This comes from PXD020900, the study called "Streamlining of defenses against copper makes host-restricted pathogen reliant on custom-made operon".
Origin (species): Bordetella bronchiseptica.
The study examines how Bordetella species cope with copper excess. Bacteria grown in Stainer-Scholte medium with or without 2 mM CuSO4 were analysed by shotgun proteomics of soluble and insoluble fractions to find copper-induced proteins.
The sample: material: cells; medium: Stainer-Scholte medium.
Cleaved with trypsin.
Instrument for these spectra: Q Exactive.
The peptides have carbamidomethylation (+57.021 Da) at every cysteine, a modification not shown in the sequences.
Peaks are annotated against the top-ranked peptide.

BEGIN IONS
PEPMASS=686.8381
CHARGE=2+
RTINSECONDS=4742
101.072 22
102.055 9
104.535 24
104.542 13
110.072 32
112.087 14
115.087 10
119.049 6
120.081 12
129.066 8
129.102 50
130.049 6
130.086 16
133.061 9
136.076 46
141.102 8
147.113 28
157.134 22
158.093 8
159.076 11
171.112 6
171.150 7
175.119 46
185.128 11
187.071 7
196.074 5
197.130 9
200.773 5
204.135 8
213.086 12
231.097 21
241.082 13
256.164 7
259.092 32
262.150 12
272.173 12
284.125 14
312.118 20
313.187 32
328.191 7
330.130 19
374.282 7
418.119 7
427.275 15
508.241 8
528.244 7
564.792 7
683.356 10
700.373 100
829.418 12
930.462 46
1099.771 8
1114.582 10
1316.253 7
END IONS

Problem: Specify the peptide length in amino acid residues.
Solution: The peptide has 13 residues.

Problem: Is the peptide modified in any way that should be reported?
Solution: Nope.

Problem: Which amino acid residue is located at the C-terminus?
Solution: R = arginine.

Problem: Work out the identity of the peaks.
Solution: 175.119 (y1 +R); 700.373 (y7); 829.418 (y8 +E); 930.462 (y9 +T); 1114.582 (y11 +AI); 259.092 (b2 +EE); 330.130 (b3 +A); 158.093 (y1-NH3); 241.082 (b2-H2O); 312.118 (b3-H2O); 102.055 (a1); 231.097 (a2); 284.125 (int. EPG); 112.087 (imm R-NH3)

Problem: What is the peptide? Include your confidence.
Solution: EEAITEPGSNAVR (near certain, 99%)

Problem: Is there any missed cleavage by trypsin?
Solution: None present.

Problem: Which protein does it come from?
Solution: Ectoine dioxygenase (ectD, Q7WHJ0), residues 82 to 94.